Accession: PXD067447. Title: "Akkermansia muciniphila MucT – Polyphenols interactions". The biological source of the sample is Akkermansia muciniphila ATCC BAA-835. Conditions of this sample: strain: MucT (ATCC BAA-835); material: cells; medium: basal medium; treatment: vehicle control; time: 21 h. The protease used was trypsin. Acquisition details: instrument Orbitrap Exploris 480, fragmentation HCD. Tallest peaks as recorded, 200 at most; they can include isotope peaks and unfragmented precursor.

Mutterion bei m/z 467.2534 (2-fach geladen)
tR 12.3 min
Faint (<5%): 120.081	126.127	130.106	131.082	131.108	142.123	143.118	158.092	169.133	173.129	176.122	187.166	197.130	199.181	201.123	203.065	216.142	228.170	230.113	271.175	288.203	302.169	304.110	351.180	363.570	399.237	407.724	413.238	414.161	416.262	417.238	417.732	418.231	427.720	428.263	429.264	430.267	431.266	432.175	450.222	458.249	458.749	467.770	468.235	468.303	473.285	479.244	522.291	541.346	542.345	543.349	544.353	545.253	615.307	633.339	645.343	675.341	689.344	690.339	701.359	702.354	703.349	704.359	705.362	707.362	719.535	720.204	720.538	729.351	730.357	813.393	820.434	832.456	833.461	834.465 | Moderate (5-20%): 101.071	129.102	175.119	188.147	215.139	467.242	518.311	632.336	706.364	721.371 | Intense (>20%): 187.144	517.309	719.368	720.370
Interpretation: TLSDTQIR
P(correct): 99%
Mods: none
Elemental formula: C38H68N12O15
Calculated monoisotopic mass: 932.4927 Da
Mass error: -0.5 ppm
Intensity explained: 77%
Cleavages seen: 7 of 7
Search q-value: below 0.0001
Precursor neutral mass: 932.492 Da
Residues whose order the peaks leave open: none
Marked peaks: imm Q (101.071) | y1-NH3 (158.092) | internal LS-CO (173.129) | y1 (175.119) | y1 isotope (176.122) | a2 (187.144) | a2 isotope (188.147) | b2-H2O (197.130) | internal LS (201.123) | internal SD (203.065) | b2 (215.139) | b2 isotope (216.142) | internal TQ (230.113) | y2-NH3 (271.175) | y2 (288.203) | b3 (302.169) | y6-H2O++ (351.180) | y3-NH3 (399.237) | y7-H2O++ (407.724) | y3 (416.262) | internal SDTQ (432.175) | parent-H2O++ (458.249) | parent-H2O++ isotope (458.749) | y4 (517.309) | y4 isotope (518.311) | y5-NH3 (615.307) | y5 (632.336) | y5 isotope (633.339) | y6-H2O (701.359) | y6 (719.368) | y6 isotope (720.370) | y6 2nd isotope (721.371) | y7 (832.456) | y7 isotope (833.461) | y7 2nd isotope (834.465)